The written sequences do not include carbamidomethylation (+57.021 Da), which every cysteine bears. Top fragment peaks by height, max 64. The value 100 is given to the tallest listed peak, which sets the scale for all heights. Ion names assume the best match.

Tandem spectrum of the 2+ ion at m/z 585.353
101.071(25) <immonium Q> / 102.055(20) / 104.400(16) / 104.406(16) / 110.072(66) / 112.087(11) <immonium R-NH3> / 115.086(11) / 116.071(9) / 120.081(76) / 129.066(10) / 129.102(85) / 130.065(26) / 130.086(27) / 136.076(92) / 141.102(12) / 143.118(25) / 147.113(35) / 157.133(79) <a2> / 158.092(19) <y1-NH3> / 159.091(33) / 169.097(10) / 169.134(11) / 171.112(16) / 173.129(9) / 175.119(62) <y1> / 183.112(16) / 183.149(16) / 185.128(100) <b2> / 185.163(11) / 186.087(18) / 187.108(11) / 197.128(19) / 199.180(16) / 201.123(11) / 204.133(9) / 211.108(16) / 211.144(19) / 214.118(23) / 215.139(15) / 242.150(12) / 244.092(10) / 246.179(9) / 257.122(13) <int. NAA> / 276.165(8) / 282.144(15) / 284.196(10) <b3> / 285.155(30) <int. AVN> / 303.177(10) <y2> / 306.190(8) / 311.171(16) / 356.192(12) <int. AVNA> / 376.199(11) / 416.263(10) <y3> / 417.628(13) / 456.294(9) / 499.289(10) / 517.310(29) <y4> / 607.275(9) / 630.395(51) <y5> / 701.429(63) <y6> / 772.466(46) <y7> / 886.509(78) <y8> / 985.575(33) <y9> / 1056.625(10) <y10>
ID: LAVNAALTLQR, probability 99%
Mods: none | Elemental formula: C51H92N16O15 | Calculated mass: 1168.6928 Da | Organism: Bordetella bronchiseptica | Residues the ladder does not order: none

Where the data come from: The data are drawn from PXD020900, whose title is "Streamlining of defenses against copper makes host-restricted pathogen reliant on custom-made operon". The biological source of the sample is Bordetella bronchiseptica. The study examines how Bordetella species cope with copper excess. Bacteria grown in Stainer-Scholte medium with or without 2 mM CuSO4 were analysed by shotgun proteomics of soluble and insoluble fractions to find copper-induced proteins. The sample: material: cells; medium: Stainer-Scholte medium. Digestion protease: trypsin. The spectra were recorded on Q Exactive.